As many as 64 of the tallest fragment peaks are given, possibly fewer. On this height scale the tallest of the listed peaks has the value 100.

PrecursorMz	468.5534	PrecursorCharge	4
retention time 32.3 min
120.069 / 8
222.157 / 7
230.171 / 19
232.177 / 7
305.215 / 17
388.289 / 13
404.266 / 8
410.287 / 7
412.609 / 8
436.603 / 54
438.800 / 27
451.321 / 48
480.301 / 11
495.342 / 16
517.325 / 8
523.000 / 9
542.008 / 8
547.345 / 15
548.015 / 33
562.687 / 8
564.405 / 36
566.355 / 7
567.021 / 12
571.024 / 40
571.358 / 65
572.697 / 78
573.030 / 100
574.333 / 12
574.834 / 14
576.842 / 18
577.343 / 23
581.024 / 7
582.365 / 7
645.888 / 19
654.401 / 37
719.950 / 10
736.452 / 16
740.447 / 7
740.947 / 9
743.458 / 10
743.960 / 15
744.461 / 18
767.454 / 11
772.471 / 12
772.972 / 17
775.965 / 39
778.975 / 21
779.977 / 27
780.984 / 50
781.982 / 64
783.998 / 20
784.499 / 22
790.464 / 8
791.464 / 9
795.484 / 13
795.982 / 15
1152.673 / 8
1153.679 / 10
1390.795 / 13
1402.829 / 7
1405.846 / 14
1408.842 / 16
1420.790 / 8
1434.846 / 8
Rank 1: (+304.21)-RK(+304.21)LEGDLK(+304.21) (confidence 90%)
Monoisotopic mass: 1870.1822 Da | Intensity explained: 21% | Bonds covered: 3 of 7 | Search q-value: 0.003 | Residues whose order the peaks leave open: R1-E4, G5-D6
Identified fragments:
120.069 / 8 none
222.157 / 7 none
230.171 / 19 none
232.177 / 7 none
305.215 / 17 intact tag
388.289 / 13 none
404.266 / 8 none
410.287 / 7 none
412.609 / 8 none
436.603 / 54 b6+++
438.800 / 27 b2-NH3++
451.321 / 48 y1+
480.301 / 11 none
495.342 / 16 b3-NH3++
517.325 / 8 none
523.000 / 9 none
542.008 / 8 none
547.345 / 15 none
548.015 / 33 none
562.687 / 8 none
564.405 / 36 y2+
566.355 / 7 none
567.021 / 12 none
571.024 / 40 none
571.358 / 65 none
572.697 / 78 none
573.030 / 100 none
574.333 / 12 none
574.834 / 14 none
576.842 / 18 none
577.343 / 23 none
581.024 / 7 none
582.365 / 7 none
645.888 / 19 b6-NH3++
654.401 / 37 b6++
719.950 / 10 none
736.452 / 16 y4+
740.447 / 7 none
740.947 / 9 none
743.458 / 10 none
743.960 / 15 none
744.461 / 18 none
767.454 / 11 none
772.471 / 12 none
772.972 / 17 none
775.965 / 39 none
778.975 / 21 none
779.977 / 27 none
780.984 / 50 none
781.982 / 64 none
783.998 / 20 none
784.499 / 22 none
790.464 / 8 none
791.464 / 9 none
795.484 / 13 none
795.982 / 15 none
1152.673 / 8 none
1153.679 / 10 none
1390.795 / 13 none
1402.829 / 7 none
1405.846 / 14 none
1408.842 / 16 none
1420.790 / 8 none
1434.846 / 8 none

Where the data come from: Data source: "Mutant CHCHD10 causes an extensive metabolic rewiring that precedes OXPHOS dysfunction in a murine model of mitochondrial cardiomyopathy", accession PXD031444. Organism(s): Mus musculus. The sample: material: heart. Protein cleavage by trypsin. Mass spectrometer Orbitrap Fusion Lumos, fragmentation HCD.